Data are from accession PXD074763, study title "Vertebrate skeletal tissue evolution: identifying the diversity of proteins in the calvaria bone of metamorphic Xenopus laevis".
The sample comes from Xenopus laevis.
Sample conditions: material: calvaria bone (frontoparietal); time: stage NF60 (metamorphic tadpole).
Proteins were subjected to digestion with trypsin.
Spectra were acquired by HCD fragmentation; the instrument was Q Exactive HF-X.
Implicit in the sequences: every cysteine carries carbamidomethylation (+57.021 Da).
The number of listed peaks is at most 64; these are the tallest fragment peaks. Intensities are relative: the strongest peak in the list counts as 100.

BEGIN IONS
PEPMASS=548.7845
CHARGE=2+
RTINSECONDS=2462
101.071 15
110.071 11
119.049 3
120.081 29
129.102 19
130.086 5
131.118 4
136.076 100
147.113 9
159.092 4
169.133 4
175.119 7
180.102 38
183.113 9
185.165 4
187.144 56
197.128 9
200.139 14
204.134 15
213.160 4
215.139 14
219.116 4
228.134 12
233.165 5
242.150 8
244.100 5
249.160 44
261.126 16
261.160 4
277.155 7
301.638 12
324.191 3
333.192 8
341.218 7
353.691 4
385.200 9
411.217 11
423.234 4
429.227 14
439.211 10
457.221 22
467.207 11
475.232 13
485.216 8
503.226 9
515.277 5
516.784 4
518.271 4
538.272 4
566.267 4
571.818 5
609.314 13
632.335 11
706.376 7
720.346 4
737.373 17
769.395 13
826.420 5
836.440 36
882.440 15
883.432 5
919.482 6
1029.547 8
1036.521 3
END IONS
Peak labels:
175.119  y1
423.234  y3
609.314  y4
737.373  y5
836.440  y6
261.126  b2
720.346  y5-NH3
919.482  y7-CH4SO
197.128  b2-CH4SO
516.784  precursor-CH4SO^2
101.071  Q immonium
120.081  F immonium
159.092  W immonium
Leading candidate: LM[Oxidation]VQWFTR (0.99)
Theoretical neutral mass: 1095.5535 Da
Mass error: +0.8 ppm
Matched intensity: 21%
Source protein: Uncharacterized protein LOC108704227 (LOC108704227, A0A8J0U4U7)
Position in protein: 56-63